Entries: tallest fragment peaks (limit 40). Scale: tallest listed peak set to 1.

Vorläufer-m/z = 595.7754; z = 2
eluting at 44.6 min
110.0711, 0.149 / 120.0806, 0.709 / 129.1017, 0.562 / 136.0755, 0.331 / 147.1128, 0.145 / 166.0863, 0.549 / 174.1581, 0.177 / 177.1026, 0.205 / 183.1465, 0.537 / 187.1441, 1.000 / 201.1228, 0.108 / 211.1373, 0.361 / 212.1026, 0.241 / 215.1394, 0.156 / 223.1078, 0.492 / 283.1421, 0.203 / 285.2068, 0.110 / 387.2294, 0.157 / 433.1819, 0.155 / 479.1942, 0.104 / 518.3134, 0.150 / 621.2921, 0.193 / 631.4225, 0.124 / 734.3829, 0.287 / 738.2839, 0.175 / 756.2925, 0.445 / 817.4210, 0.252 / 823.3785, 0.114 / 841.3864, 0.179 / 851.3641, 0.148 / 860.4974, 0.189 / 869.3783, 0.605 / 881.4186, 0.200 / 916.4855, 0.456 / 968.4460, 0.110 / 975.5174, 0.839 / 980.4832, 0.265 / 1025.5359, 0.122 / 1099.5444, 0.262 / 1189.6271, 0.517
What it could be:
1. EHGPYDGIVGF, probability 85%
Error: -3.5 ppm; Cleavages seen: 4 of 10; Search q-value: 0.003; Residues the ladder does not order: E1-G7
Peak assignments:
immonium H	110.07
immonium F	120.08
immonium Y	136.08
y1	166.09
y2	223.11
b7-H2O	738.28
b7	756.29
a8	841.39
b8-H2O	851.36
b8	869.38
b9	968.45

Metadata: Proteolysis was carried out with trypsin.